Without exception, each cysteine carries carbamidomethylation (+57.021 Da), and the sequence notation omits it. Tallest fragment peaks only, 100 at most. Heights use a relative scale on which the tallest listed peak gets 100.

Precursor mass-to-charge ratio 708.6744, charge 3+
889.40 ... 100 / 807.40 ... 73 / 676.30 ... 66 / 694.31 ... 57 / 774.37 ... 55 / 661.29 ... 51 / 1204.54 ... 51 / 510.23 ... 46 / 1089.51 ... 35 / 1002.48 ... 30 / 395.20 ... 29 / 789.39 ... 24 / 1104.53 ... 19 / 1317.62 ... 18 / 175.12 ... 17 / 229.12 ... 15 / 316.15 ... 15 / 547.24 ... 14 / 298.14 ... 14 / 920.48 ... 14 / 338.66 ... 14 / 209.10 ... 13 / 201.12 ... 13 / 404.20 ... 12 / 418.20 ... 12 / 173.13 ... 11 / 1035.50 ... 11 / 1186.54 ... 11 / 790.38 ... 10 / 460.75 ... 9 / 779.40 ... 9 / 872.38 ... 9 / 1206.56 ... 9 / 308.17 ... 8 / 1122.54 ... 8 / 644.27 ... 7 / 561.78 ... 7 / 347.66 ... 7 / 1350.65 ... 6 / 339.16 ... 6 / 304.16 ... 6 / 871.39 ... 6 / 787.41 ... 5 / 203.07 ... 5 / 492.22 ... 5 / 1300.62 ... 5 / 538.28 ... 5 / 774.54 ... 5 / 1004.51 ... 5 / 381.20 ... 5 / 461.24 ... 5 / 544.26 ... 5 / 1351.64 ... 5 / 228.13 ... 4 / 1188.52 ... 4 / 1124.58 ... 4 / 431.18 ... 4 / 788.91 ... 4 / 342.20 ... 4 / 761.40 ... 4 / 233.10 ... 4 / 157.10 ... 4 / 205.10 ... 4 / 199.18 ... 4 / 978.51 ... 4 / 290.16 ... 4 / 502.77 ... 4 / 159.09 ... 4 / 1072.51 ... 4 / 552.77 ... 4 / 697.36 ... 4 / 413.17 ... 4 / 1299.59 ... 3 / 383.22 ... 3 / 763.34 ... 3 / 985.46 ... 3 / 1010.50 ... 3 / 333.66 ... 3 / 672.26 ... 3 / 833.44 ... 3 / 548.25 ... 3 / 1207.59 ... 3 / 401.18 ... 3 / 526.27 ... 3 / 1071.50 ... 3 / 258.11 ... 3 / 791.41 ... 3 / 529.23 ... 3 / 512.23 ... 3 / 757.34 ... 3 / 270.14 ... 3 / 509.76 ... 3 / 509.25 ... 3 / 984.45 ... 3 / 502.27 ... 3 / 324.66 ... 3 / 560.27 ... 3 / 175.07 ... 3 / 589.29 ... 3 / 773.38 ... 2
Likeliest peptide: HAVSDPSILDSLDLNENER
Confidence: 99%
Mods: none; Molecular formula: C88H142N26O35; Intensity explained: 85%; Bond coverage: 16 of 18; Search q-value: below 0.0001; From protein: Eukaryotic translation initiation factor 2 subunit 1 (Eif2s1, G3H1M4); Position in protein: 155-173; Observed mass: 2123.001 Da
Peak identities:
* 889.40 = y7
* 807.40 = b8
* 676.30 = b7-H2O
* 694.31 = b7
* 774.37 = y6
* 661.29 = y5
* 1204.54 = y10
* 510.23 = b5
* 1089.51 = y9
* 1002.48 = y8
* 395.20 = b4
* 789.39 = b15^2
* 1104.53 = b11-H2O
* 1317.62 = y11
* 175.12 = y1
* 229.12 = internal LD
* 316.15 = internal LDS
* 547.24 = y4
* 298.14 = internal LDS-H2O
* 920.48 = b9
* 338.66 = b7-H2O^2
* 209.10 = b2
* 201.12 = internal SI
* 404.20 = b8^2
* 418.20 = y3
* 173.13 = internal SI-CO
* 1035.50 = b10
* 1186.54 = y10-H2O
* 460.75 = b9^2
* 779.40 = a8
* 872.38 = y7-NH3
* 308.17 = b3
* 1122.54 = b11
* 644.27 = y5-NH3
* 561.78 = b11^2
* 347.66 = b7^2
* 1350.65 = b13
* 304.16 = y2
* 871.39 = y7-H2O
* 203.07 = internal SD
* 492.22 = b5-H2O
* 228.13 = internal LN
* 431.18 = internal DSLD
* 342.20 = internal ILD
* 290.16 = b3-H2O
* 1072.51 = y9-H2O+i
* 552.77 = b11-H2O^2
* 985.46 = y8-NH3
* 401.18 = y3-NH3
* 1071.50 = y9-H2O
* 529.23 = y4-H2O
* 757.34 = y6-NH3
* 509.76 = b10-H2O^2+i
* 509.25 = b10-H2O^2
* 175.07 = internal SD-CO

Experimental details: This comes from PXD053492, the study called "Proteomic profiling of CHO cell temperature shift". The sample comes from Cricetulus griseus. Sample details: strain: CHO-K1 (monoclonal antibody producing); material: cells; medium: SFM-II; treatment: 37 °C (no shift). The digest was prepared with trypsin. Which instrument and fragmentation? Orbitrap Eclipse and HCD.